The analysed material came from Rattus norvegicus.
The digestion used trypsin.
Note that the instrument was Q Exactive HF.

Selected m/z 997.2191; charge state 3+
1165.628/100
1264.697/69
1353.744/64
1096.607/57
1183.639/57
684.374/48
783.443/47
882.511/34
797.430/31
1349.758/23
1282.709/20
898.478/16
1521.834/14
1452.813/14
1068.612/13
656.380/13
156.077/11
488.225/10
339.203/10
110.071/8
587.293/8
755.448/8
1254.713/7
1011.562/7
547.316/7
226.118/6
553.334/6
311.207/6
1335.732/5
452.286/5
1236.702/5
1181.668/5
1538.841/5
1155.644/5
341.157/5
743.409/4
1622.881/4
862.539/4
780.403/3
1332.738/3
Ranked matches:
  [+304.2071]-QNHVVDVSVAVSTPAGLITPIVFNAH (confidence 99%)
Precursor mass error: -0.1 ppm
Share of listed intensity explained: 97%
Bond coverage: 18 of 25
From protein: Dihydrolipoyllysine-residue acetyltransferase component of pyruvate dehydrogenase complex, mitochondrial (Dlat, P08461)
Organism: Rattus norvegicus
Peaks accounted for: 156.077 y1 | 341.157 y3 | 488.225 y4 | 587.293 y5 | 797.430 y7 | 898.478 y8 | 1011.562 y9 | 1181.668 y11 | 1349.758 y13 | 547.316 b2 | 684.374 b3 | 783.443 b4 | 882.511 b5 | 1096.607 b7 | 1183.639 b8 | 1282.709 b9 | 1353.744 b10 | 1452.813 b11 | 780.403 y7-NH3 | 1332.738 y13-NH3 | 1165.628 b8-H2O | 1264.697 b9-H2O | 1335.732 b10-H2O | 1521.834 b12-H2O | 1622.881 b13-H2O | 656.380 a3 | 755.448 a4 | 1068.612 a7 | 1155.644 a8 | 1254.713 a9 | 226.118 internal PAG | 339.203 internal PAGL | 452.286 internal PAGLI | 553.334 internal PAGLIT | 110.071 imm H